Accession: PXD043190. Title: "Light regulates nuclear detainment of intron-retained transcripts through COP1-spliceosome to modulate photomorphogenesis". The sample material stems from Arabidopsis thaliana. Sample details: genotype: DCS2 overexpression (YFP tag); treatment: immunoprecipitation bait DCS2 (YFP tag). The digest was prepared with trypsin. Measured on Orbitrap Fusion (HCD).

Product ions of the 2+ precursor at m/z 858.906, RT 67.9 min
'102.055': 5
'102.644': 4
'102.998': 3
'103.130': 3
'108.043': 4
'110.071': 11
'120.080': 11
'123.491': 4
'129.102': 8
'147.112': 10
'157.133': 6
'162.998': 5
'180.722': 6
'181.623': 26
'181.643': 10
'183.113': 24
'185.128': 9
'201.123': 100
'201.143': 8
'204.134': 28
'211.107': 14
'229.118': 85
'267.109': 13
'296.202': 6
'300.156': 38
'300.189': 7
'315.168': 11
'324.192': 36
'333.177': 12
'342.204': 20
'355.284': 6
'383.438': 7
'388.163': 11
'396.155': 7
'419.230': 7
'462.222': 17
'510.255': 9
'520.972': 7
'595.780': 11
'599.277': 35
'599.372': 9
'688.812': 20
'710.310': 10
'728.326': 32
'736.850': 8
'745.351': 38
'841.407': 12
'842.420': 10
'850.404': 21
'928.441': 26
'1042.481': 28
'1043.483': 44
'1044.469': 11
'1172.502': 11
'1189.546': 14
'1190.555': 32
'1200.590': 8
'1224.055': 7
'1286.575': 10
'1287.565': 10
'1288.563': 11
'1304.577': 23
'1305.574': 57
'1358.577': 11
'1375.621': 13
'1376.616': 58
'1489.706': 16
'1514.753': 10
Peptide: EVLADFNSIEHEEGK
Posterior probability: 0.99
Modifications: none | Monoisotopic mass: 1715.8002 Da | Bond coverage: 13 of 14 | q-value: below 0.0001 | Observed mass: 1715.797 Da | Stretches of unproven order: E1-V2
Ion assignments: 102.055 (a1), 110.071 (imm. H), 120.080 (imm. F), 129.102 (y1-H2O), 147.112 (y1), 157.133 (internal-LA-CO), 185.128 (internal-LA), 201.123 (a2), 204.134 (y2), 211.107 (b2-H2O), 229.118 (b2), 267.109 (internal-EH), 300.156 (internal-LAD), 315.168 (y3-H2O), 324.192 (b3-H2O), 333.177 (y3), 342.204 (b3), 396.155 (internal-EHE), 462.222 (y4), 510.255 (b5-H2O), 599.277 (y5), 710.310 (y6-H2O), 728.326 (y6), 841.407 (y7), 850.404 (precursor-NH3^2), 928.441 (y8), 1042.481 (y9), 1172.502 (y10-NH3), 1189.546 (y10), 1286.575 (y11-H2O), 1287.565 (y11-NH3), 1288.563 (y11-NH3+i), 1304.577 (y11), 1358.577 (y12-NH3), 1375.621 (y12)